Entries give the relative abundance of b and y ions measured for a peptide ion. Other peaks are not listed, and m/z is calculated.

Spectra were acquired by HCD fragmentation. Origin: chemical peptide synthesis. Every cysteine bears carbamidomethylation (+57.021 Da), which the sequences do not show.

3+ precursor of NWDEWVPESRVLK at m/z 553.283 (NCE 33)
<pre>
mz 147.113; I 11; ann y1
mz 260.197; I 2; ann y2
mz 301.130; I 8; ann b2
mz 301.703; I 2; ann y5 2+
mz 414.751; I 45; ann y7 2+
mz 416.156; I 3; ann b3
mz 464.285; I 8; ann y8 2+
mz 545.199; I 4; ann b4
mz 557.324; I 3; ann y9 2+
mz 602.398; I 13; ann y5
mz 621.846; I 5; ann y10 2+
mz 679.359; I 9; ann y11 2+
mz 731.278; I 2; ann b5
mz 731.441; I 6; ann y6
mz 772.399; I 8; ann y12 2+
mz 828.494; I 100; ann y7
mz 927.562; I 9; ann y8
</pre>

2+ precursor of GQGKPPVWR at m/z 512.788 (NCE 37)
<pre>
mz 175.119; I 15; ann y1
mz 186.087; I 10; ann b2
mz 243.109; I 3; ann b3
mz 279.163; I 2; ann y4 2+
mz 327.690; I 12; ann y5 2+
mz 361.198; I 3; ann y2
mz 391.737; I 1; ann y6 2+
mz 460.267; I 2; ann y3
mz 468.257; I 1; ann b5
mz 557.319; I 15; ann y4
mz 565.309; I 1; ann b6
mz 654.372; I 100; ann y5
mz 664.378; I 1; ann b7
mz 782.467; I 2; ann y6
mz 839.489; I 18; ann y7
mz 850.457; I 1; ann b8
</pre>

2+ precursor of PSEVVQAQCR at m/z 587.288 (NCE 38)
<pre>
mz 175.119; I 74; ann y1
mz 185.092; I 52; ann b2
mz 314.135; I 60; ann b3
mz 413.203; I 40; ann b4
mz 534.245; I 42; ann y4
mz 662.304; I 61; ann y5
mz 761.372; I 100; ann y6
mz 860.441; I 44; ann y7
mz 989.483; I 32; ann y8
mz 1076.515; I 64; ann y9
</pre>

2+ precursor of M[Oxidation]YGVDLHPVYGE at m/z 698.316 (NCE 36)
<pre>
mz 148.060; I 62; ann y1
mz 205.082; I 60; ann y2
mz 311.106; I 100; ann b2
mz 368.145; I 93; ann y3
mz 416.687; I 8; ann b7 2+
mz 467.196; I 8; ann b4
mz 467.214; I 8; ann y4
mz 564.266; I 97; ann y5
mz 582.223; I 11; ann b5
mz 695.307; I 30; ann b6
mz 701.325; I 13; ann y6
mz 814.409; I 7; ann y7
mz 832.366; I 11; ann b7
mz 929.419; I 10; ann b8
mz 929.436; I 10; ann y8
mz 1028.487; I 5; ann b9
mz 1028.505; I 5; ann y9
mz 1085.526; I 14; ann y10
mz 1248.572; I 3; ann b11
mz 1248.589; I 3; ann y11
</pre>

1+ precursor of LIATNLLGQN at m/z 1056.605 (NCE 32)
<pre>
mz 133.061; I 3; ann y1
mz 227.175; I 49; ann b2
mz 261.119; I 12; ann y2
mz 298.213; I 23; ann b3
mz 318.141; I 16; ann y3
mz 399.260; I 12; ann b4
mz 431.225; I 15; ann y4
mz 513.303; I 100; ann b5
mz 544.309; I 8; ann y5
mz 626.387; I 58; ann b6
mz 658.352; I 2; ann y6
mz 739.471; I 6; ann b7
mz 759.400; I 1; ann y7
mz 796.493; I 3; ann b8
mz 830.437; I 1; ann y8
mz 924.551; I 1; ann b9
</pre>

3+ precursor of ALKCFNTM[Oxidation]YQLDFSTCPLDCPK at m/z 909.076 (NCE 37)
<pre>
mz 147.113; I 15; ann y1
mz 185.128; I 12; ann b2
mz 244.166; I 46; ann y2
mz 313.223; I 4; ann b3
mz 365.184; I 6; ann y6 2+
mz 404.196; I 63; ann y3
mz 418.210; I 4; ann b7 2+
mz 445.199; I 6; ann y7 2+
mz 473.254; I 14; ann b4
mz 519.223; I 35; ann y4
mz 573.260; I 3; ann b9 2+
mz 620.323; I 7; ann b5
mz 632.307; I 11; ann y5
mz 729.360; I 100; ann y6
mz 734.365; I 10; ann b6
mz 835.413; I 3; ann b7
mz 889.391; I 20; ann y7
mz 982.448; I 5; ann b8
mz 990.438; I 15; ann y8
mz 1077.470; I 19; ann y9
mz 1224.539; I 9; ann y10
mz 1339.566; I 9; ann y11
mz 1452.650; I 4; ann y12
</pre>